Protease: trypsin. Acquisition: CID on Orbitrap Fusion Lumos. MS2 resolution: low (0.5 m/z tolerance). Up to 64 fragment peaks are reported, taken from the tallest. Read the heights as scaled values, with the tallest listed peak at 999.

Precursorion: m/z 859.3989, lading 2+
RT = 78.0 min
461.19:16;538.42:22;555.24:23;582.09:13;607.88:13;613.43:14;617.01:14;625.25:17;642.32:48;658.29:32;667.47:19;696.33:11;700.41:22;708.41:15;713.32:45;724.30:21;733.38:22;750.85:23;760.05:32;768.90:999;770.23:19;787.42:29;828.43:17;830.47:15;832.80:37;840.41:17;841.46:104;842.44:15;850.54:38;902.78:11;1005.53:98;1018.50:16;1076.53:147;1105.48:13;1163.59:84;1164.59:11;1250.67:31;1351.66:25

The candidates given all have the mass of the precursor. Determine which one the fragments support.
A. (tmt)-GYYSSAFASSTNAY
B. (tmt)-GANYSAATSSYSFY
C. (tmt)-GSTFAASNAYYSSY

A ((tmt)-GYYSSAFASSTNAY). The b and y ion matches total 13 for A, 0 for B and 0 for C.

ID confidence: almost certain, 99%
Peak labels: 555.24 y5, 642.32 y6, 713.32 y7, 700.41 b4, 787.42 b5, 1005.53 b7, 1076.53 b8, 1163.59 b9, 1250.67 b10, 1351.66 b11, 840.41 b6-H2O, 841.46 b6-NH3, 850.54 prec-H2O^2+, 1164.59 b9 M+1